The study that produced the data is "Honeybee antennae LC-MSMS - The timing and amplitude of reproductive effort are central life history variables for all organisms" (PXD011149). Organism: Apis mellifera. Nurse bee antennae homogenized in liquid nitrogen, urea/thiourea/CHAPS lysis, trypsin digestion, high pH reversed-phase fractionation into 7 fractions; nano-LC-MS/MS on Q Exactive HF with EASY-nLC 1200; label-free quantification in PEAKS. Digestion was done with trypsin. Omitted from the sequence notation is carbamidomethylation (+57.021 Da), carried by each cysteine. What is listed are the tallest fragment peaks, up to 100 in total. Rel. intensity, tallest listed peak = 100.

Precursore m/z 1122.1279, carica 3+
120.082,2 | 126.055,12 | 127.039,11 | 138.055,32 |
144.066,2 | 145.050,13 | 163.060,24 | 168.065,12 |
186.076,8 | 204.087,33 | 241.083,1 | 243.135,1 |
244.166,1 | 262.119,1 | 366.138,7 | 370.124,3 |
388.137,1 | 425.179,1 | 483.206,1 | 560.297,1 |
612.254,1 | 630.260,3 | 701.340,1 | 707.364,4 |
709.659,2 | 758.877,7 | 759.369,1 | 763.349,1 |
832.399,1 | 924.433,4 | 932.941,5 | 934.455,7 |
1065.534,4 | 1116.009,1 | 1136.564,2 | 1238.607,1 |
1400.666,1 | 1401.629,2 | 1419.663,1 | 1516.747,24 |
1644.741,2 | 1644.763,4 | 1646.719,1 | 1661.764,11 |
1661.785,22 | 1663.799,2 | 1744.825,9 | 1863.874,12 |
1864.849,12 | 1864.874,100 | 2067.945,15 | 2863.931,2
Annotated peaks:
m/z 244.166: y(2)+
m/z 560.297: y(4)+
m/z 707.364: y(5)+
m/z 1065.534: y(8)+
m/z 1136.564: y(9)+
m/z 1400.666: y(11)+
m/z 262.119: b(2)+
m/z 425.179: b(3)+
m/z 138.055: HexNAc fragment oxonium
m/z 144.066: HexNAc fragment oxonium
m/z 168.065: HexNAc-2H2O oxonium
m/z 186.076: HexNAc-H2O oxonium
m/z 204.087: HexNAc oxonium
m/z 366.138: HexHexNAc oxonium
m/z 932.941: Y1++
m/z 1661.785: Y0+
m/z 1864.874: Y1+
m/z 2067.945: Y2+
m/z 120.082: imm(F)
Call: FN(+1702.58)YTAMNLFCRPK
Est. probability: 0.90
Theoretical neutral mass: 3363.3667 Da
Explained intensity: 59%
Protein's organism: Apis mellifera
Measured neutral mass: 3363.362 Da
Order taken from the database: F1-N2, M6-L8, C10-R11, P12-K13